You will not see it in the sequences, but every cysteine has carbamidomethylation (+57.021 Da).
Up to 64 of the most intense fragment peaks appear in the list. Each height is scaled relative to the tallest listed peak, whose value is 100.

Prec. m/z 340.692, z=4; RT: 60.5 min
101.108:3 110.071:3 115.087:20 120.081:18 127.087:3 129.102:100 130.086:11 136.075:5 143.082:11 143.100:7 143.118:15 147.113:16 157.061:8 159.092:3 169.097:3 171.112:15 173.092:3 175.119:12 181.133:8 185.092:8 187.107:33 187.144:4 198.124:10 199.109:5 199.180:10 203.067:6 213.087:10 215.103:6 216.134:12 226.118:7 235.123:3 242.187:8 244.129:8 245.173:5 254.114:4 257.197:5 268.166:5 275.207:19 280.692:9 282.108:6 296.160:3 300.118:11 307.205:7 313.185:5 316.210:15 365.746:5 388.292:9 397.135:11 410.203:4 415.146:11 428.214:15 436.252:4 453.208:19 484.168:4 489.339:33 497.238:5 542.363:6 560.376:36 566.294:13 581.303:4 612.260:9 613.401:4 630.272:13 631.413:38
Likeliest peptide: KSPDSDVAATLKK [99%]
Modified residues: none
Monoisotopic mass: 1358.7405 Da
Species: Homo sapiens
Residues the ladder does not order: K1-S2, S5-D6
Peak assignments: a1 at 101.108, internal AA-CO at 115.087, y1-H2O at 129.102, y1-NH3 at 130.086, internal AA at 143.082, internal VA-CO at 143.118, y1 at 147.113, internal VA at 171.112, internal AT at 173.092, internal SP at 185.092, internal DV-CO at 187.107, b2-H2O at 198.124, b2-NH3 at 199.109, internal DS at 203.067, internal PD at 213.087, internal DV at 215.103, b2 at 216.134, internal AAT-H2O at 226.118, internal LK at 242.187, internal AAT at 244.129, y4++ at 245.173, y2-H2O at 257.197, y2 at 275.207, y5++ at 280.692, internal SPD-H2O at 282.108, b3-NH3 at 296.160, internal SPD at 300.118, y6-H2O++ at 307.205, b3 at 313.185, y6++ at 316.210, y7++ at 365.746, y3 at 388.292, b4-H2O at 410.203, internal PDSD at 415.146, b4 at 428.214, y4 at 489.339, b5-H2O at 497.238, y5-H2O at 542.363, y5 at 560.376, b6-H2O at 612.260, y6-H2O at 613.401, b6 at 630.272, y6 at 631.413

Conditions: The sample material stems from Homo sapiens. Recorded for this sample: material: cell line; strain: PEO1. The proteins underwent trypsin digestion. Fragmentation was done with HCD.